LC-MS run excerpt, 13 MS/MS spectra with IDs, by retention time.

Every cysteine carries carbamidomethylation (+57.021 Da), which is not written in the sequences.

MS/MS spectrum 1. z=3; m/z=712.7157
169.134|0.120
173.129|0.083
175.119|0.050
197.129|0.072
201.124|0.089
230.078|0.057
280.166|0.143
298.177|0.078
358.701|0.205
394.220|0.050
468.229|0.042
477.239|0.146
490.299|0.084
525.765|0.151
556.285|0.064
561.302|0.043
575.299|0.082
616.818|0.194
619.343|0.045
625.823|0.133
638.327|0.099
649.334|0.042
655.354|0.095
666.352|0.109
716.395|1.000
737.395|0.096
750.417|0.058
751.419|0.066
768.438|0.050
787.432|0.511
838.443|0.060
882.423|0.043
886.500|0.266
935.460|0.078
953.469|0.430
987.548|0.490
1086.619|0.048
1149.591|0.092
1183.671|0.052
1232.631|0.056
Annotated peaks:
175.119: y1 +R
490.299: y4 +TTL
619.343: y5 +E
716.395: y6 +P
358.701: y6^2
787.432: y7 +A
394.220: y7^2
886.500: y8 +V
987.548: y9 +T
1086.619: y10 +V
1183.671: y11 +P
638.327: b6
737.395: b7 +V
838.443: b8 +T
953.469: b9 +D
477.239: b9^2
525.765: b10^2 +P
1149.591: b11 +V
575.299: b11^2
625.823: b12^2 +T
935.460: b9-18
468.229: b9-18^2
1232.631: b12-18
616.818: b12-18^2
666.352: b13-18^2
169.134: int PV-28
173.129: int VT-28
197.129: int PV
201.124: int VT
280.166: int PVT-18
298.177: int PVT
Likeliest peptide: KHESGVVTDPVTVAPETTLR (99%)
Backbone bonds with an ion: 12 of 19
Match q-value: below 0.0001

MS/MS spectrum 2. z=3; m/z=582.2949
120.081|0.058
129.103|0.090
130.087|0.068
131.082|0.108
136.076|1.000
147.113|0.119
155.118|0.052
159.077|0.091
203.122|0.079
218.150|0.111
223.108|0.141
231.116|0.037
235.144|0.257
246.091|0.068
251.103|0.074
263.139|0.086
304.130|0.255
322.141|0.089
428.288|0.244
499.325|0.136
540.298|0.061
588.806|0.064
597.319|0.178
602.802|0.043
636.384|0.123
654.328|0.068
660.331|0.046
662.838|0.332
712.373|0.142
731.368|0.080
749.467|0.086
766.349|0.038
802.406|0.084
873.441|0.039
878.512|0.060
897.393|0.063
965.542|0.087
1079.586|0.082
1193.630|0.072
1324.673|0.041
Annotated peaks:
147.113: y1 +K
218.150: y2 +A
428.288: y4 +PL
499.325: y5 +A
636.384: y6 +H
749.467: y7 +L
878.512: y8 +E
965.542: y9 +S
1079.586: y10 +N
540.298: y10^2
1193.630: y11 +N
597.319: y11^2
1324.673: y12 +M
662.838: y12^2
712.373: y13^2 +V
159.077: b2 +AS
322.141: b3 +Y
129.103: y1-18
130.087: y1-17
588.806: y11-17^2
654.328: y12-17^2
304.130: b3-18
131.082: a2
203.122: int VM-28
223.108: int SY-28
231.116: int VM
235.144: int YV-28
246.091: int MN
251.103: int SY
263.139: int YV
136.076: immonium Y
Likeliest peptide: ASYVMNNSELHAPLAK (99%)
Backbone bonds with an ion: 13 of 15
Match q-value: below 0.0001

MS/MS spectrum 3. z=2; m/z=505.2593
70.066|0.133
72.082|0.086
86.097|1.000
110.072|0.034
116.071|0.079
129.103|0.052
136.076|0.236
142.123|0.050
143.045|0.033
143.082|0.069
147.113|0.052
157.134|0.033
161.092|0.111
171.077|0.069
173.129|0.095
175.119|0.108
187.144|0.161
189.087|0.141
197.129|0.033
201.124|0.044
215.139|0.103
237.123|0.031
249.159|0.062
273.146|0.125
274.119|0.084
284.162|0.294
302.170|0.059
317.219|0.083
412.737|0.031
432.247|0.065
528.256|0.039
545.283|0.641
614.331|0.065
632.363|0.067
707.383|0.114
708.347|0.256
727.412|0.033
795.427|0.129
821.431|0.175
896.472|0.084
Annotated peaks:
175.119: y1 +R
545.283: y4 +PWS
273.146: y4^2
708.347: y5 +Y
821.431: y6 +L
189.087: b2 +ST
302.170: b3 +L
528.256: y4-17
171.077: b2-18
284.162: b3-18
161.092: a2
187.144: int TL-28
197.129: int TL-18
215.139: int TL
274.119: int WS
70.066: immonium P
86.097: immonium L/I
136.076: immonium Y
Likeliest peptide: STLYPWSR (99%)
Backbone bonds with an ion: 4 of 7
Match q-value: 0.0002

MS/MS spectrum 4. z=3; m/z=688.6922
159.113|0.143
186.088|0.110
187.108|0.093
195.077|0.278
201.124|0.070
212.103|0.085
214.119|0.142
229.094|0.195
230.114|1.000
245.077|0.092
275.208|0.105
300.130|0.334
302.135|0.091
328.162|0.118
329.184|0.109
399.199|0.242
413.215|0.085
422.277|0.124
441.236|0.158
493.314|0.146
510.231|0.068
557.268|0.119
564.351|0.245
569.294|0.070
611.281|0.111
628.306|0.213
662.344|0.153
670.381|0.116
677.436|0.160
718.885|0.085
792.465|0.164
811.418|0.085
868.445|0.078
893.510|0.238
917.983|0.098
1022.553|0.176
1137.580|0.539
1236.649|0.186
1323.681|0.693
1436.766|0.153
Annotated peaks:
275.208: y2 +KK
422.277: y3 +F
493.314: y4 +A
564.351: y5 +A
677.436: y6 +I
792.465: y7 +D
893.510: y8 +T
1022.553: y9 +E
1137.580: y10 +D
569.294: y10^2
1236.649: y11 +V
1323.681: y12 +S
662.344: y12^2
1436.766: y13 +I
718.885: y13^2
868.445: y16^2 +NNA
917.983: y17^2 +V
230.114: b2 +TQ
329.184: b3 +V
557.268: b5 +NN
628.306: b6 +A
212.103: b2-18
611.281: b6-17
159.113: int SV-28
186.088: int NA
187.108: int SV
201.124: int IS
214.119: int VN
229.094: int NN
245.077: int DE
300.130: int NNA
302.135: int SVD
328.162: int VNN
399.199: int VNNA
413.215: int NNAI
Likeliest peptide: TQVNNAISVDETDIAAFKK (99%)
Backbone bonds with an ion: 15 of 18
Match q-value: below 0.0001

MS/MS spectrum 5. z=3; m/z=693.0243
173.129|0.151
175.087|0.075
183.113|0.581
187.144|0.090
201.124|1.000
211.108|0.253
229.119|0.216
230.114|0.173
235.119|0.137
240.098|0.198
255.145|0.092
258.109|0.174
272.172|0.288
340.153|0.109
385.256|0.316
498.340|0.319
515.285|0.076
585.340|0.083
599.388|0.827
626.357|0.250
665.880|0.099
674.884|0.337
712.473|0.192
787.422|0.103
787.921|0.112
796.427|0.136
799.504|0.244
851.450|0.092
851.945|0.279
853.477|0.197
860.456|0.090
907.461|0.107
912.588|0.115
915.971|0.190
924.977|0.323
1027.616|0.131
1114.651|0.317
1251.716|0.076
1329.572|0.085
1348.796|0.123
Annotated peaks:
272.172: y2 +PR
385.256: y3 +I
498.340: y4 +I
599.388: y5 +T
712.473: y6 +I
799.504: y7 +S
912.588: y8 +L
1027.616: y9 +D
1114.651: y10 +S
1251.716: y11 +H
626.357: y11^2
674.884: y12^2 +P
796.427: y14^2 +EN
860.456: y15^2 +Q
924.977: y16^2 +E
229.119: b2 +EV
255.145: y2-17
665.880: y12-18^2
787.422: y14-18^2
787.921: y14-17^2
851.450: y15-18^2
851.945: y15-17^2
915.971: y16-18^2
211.108: b2-18
340.153: b3-18
201.124: a2
230.114: int EQ-28
235.119: int PH
240.098: int EQ-18
258.109: int EQ
Likeliest peptide: EVEQENPHSDLSITIIPR (99%)
Backbone bonds with an ion: 14 of 17
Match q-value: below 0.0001

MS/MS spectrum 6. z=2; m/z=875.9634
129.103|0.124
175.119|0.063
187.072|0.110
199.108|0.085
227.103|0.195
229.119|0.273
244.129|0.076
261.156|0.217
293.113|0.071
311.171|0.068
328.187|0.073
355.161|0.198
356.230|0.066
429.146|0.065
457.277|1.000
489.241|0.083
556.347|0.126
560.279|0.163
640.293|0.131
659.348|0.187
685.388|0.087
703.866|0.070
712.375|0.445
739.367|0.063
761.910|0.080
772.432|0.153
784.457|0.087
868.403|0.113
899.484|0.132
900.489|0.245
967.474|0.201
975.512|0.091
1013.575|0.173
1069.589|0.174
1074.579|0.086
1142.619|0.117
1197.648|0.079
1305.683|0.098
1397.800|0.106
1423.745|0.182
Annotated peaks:
261.156: y2 +NK
457.277: y4 +PV
556.347: y5 +V
685.388: y6 +E
784.457: y7 +V
899.484: y8 +D
1069.589: y10 +GL
1197.648: y11 +Q
1423.745: y13 +PE
712.375: y13^2
761.910: y14^2 +V
229.119: b2 +ID
328.187: b3 +V
739.367: b7
967.474: b9 +LD
129.103: y1-18
244.129: y2-17
703.866: y13-17^2
199.108: int PE-28
227.103: int PE
311.171: int PVN
355.161: int PEQ
640.293: int PEQGLD
Likeliest peptide: IDVPEQGLDVEVPVNK (99%)
Backbone bonds with an ion: 11 of 15
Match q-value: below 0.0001
Likely also present: EMGEYELQIVAAQDR [z=2] - y1 175.119, y4 489.241, y5 560.279, y6 659.348, y7 772.432, y8 900.489, y9 1013.575, y10 1142.619, y11 1305.683

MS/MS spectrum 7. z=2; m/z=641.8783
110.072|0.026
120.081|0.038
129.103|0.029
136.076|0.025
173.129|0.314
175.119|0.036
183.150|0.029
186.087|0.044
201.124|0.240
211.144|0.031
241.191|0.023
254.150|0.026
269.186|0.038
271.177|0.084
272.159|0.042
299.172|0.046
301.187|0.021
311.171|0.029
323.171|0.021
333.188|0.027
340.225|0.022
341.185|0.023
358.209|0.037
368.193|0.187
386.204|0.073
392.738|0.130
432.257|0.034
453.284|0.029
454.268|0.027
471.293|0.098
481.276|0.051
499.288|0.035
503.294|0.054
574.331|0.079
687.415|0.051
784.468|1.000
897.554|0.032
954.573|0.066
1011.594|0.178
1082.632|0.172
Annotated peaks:
175.119: y1 +R
333.188: y3 +TG
432.257: y4 +V
503.294: y5 +A
574.331: y6 +A
687.415: y7 +L
784.468: y8 +P
392.738: y8^2
897.554: y9 +L
954.573: y10 +G
1011.594: y11 +G
1082.632: y12 +A
201.124: b2 +SL
272.159: b3 +A
386.204: b5 +GG
499.288: b6 +L
254.150: b3-18
311.171: b4-18
368.193: b5-18
481.276: b6-18
173.129: a2
358.209: a5
471.293: a6
183.150: int LP-28
186.087: int AGG
211.144: int LP
299.172: int LAGG
Likeliest peptide: SLAGGLPLAAVTGR (99%)
Backbone bonds with an ion: 11 of 13
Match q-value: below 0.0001

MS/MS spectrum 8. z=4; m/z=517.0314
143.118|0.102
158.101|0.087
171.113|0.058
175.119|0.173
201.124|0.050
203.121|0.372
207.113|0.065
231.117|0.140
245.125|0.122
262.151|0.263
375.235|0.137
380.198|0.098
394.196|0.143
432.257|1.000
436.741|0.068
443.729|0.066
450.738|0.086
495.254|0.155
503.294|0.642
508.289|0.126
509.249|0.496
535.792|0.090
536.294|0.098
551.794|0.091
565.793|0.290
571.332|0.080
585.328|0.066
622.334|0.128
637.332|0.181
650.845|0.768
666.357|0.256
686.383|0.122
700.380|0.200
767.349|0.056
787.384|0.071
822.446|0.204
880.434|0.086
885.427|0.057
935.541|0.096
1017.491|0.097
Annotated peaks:
175.119: y1 +R
262.151: y2 +S
375.235: y3 +I
432.257: y4 +G
503.294: y5 +A
666.357: y6 +Y
822.446: y8 +GV
231.117: b2 +MV
767.349: b7
880.434: b8 +L
1017.491: b9 +H
509.249: b9^2
565.793: b10^2 +L
622.334: b11^2 +L
650.845: b12^2 +G
700.380: b13^2 +V
245.125: y2-17
203.121: a2
143.118: int LG-28
171.113: int LG
201.124: int IS
Likeliest peptide: MVLGNHDLHLLGVYAGISR (99%)
Backbone bonds with an ion: 13 of 18
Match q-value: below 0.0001

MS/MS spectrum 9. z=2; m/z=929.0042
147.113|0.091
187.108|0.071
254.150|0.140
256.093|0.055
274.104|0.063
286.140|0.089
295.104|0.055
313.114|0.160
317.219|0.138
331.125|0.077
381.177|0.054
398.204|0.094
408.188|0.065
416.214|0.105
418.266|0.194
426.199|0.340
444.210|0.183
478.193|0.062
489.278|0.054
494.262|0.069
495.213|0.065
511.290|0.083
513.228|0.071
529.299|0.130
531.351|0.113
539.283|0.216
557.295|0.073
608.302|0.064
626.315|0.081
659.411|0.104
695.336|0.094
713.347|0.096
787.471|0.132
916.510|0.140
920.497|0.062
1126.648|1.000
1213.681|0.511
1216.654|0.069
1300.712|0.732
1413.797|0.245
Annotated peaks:
147.113: y1 +K
317.219: y3 +GL
418.266: y4 +T
531.351: y5 +L
659.411: y6 +Q
787.471: y7 +Q
916.510: y8 +E
1126.648: y10 +PL
1213.681: y11 +S
1300.712: y12 +S
1413.797: y13 +L
286.140: b3 +LGD
444.210: b5 +GT
557.295: b6 +L
426.199: b5-18
539.283: b6-18
626.315: b7-18
713.347: b8-18
416.214: a5
529.299: a6
920.497: precursor-17^2
256.093: int DGT-18
274.104: int DGT
331.125: int GDGT
Likeliest peptide: LGDGTLSSPLEQQLTGLK (99%)
Backbone bonds with an ion: 12 of 17
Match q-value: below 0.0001

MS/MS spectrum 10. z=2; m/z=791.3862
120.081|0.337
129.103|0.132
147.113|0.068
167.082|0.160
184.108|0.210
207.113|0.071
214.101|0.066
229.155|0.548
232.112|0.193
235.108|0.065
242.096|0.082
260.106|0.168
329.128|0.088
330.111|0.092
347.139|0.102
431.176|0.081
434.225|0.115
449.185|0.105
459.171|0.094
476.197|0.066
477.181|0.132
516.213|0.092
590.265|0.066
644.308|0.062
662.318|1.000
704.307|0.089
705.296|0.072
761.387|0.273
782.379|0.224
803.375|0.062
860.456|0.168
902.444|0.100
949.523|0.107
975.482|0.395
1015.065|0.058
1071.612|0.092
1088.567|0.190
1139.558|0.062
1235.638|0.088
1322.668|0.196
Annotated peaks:
147.113: y1 +K
434.225: y4 +SAE
662.318: y6 +PM
761.387: y7 +V
860.456: y8 +V
975.482: y9 +D
1088.567: y10 +L
1235.638: y11 +F
1322.668: y12 +S
260.106: b2 +QM
347.139: b3 +S
129.103: y1-18
644.308: y6-18
242.096: b2-18
329.128: b3-18
330.111: b3-17
476.197: b4-18
477.181: b4-17
590.265: b5-17
704.307: b6-18
705.296: b6-17
803.375: b7-18
902.444: b8-18
232.112: a2
782.379: precursor-18^2
207.113: int SF-28
235.108: int SF
516.213: int PMSAE
120.081: immonium F
Likeliest peptide: QMSFLDVVPMSAEK (99%)
Backbone bonds with an ion: 9 of 13
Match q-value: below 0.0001

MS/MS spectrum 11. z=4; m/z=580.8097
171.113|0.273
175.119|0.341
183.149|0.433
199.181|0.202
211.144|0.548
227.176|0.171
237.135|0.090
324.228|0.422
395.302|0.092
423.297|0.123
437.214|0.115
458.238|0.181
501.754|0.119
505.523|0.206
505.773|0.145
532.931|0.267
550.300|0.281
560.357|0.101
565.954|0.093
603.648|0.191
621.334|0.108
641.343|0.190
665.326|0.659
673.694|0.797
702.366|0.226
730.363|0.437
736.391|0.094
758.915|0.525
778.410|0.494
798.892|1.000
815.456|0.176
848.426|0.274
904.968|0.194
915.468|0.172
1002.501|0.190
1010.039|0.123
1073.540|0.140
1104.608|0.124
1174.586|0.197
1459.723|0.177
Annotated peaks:
175.119: y1 +R
437.214: y3 +FD
550.300: y4 +I
665.326: y5 +D
778.410: y6 +I
915.468: y7 +H
458.238: y7^2
1002.501: y8 +S
501.754: y8^2
1073.540: y9 +A
1174.586: y10 +T
1459.723: y13 +GEV
730.363: y13^2
798.892: y14^2 +H
532.931: y14^3
848.426: y15^2 +V
565.954: y15^3
904.968: y16^2 +L
603.648: y16^3
641.343: y17^3 +L
1010.039: y18^2 +P
673.694: y18^3
505.523: y18^4
171.113: b2 +LG
183.149: int PL-28
199.181: int LL-28
211.144: int PL
227.176: int LL
237.135: int VH
324.228: int PLL
423.297: int PLLV
560.357: int PLLVH
505.773: y18^4 iso1
Likeliest peptide: LGMPLLVHGEVTASHIDIFDR (99%)
Backbone bonds with an ion: 16 of 20
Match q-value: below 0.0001

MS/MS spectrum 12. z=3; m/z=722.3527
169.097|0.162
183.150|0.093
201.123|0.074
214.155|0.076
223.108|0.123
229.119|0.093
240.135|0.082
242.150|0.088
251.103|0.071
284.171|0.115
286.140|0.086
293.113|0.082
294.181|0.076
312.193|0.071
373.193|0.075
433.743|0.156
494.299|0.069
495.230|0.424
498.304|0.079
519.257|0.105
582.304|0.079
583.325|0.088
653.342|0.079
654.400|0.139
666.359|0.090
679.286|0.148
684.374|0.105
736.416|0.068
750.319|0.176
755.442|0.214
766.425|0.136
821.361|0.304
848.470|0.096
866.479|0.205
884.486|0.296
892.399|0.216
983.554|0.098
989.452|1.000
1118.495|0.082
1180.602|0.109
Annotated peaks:
519.257: y4
679.286: y5 +C
750.319: y6 +A
821.361: y7 +A
892.399: y8 +A
989.452: y9 +P
495.230: y9^2
1118.495: y10 +E
242.150: b2 +QI
373.193: b3 +M
583.325: b5 +PI
684.374: b6 +T
884.486: b8 +LS
666.359: b6-18
866.479: b8-18
214.155: a2
169.097: int PA
201.123: int LS
223.108: int SY-28
240.135: int PAA
251.103: int SY
293.113: int YE
294.181: int PIT-18
312.193: int PIT
Likeliest peptide: QIMPITLSYEPAAACWGEK (99%)
Backbone bonds with an ion: 12 of 18
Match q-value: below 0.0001

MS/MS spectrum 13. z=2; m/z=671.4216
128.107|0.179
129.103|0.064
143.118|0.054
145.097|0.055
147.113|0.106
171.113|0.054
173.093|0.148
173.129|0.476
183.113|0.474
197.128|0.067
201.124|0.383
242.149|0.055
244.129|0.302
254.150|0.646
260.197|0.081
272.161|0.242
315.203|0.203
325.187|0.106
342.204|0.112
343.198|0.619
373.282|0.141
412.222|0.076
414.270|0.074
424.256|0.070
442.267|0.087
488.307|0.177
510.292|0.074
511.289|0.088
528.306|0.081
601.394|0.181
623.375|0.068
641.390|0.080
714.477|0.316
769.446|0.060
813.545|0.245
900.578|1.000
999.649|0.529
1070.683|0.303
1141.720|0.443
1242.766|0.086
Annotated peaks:
147.113: y1 +K
260.197: y2 +L
373.282: y3 +L
488.307: y4 +D
601.394: y5 +L
714.477: y6 +L
813.545: y7 +V
900.578: y8 +S
999.649: y9 +V
1070.683: y10 +A
1141.720: y11 +A
1242.766: y12 +T
201.124: b2 +VT
272.161: b3 +A
343.198: b4 +A
442.267: b5 +V
129.103: y1-18
183.113: b2-18
254.150: b3-18
325.187: b4-18
424.256: b5-18
511.289: b6-18
173.129: a2
315.203: a4
414.270: a5
143.118: int AV-28
145.097: int TA-28
171.113: int AV
173.093: int TA
242.149: int AAV
244.129: int TAA
342.204: int LLD
Likeliest peptide: VTAAVSVLLDLLK (99%)
Backbone bonds with an ion: 12 of 12
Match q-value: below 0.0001

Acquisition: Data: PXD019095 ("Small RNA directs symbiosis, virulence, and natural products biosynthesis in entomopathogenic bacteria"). The sample under study is from Photorhabdus laumondii. The peptides come from proteins digested with trypsin. These spectra were measured on Q Exactive.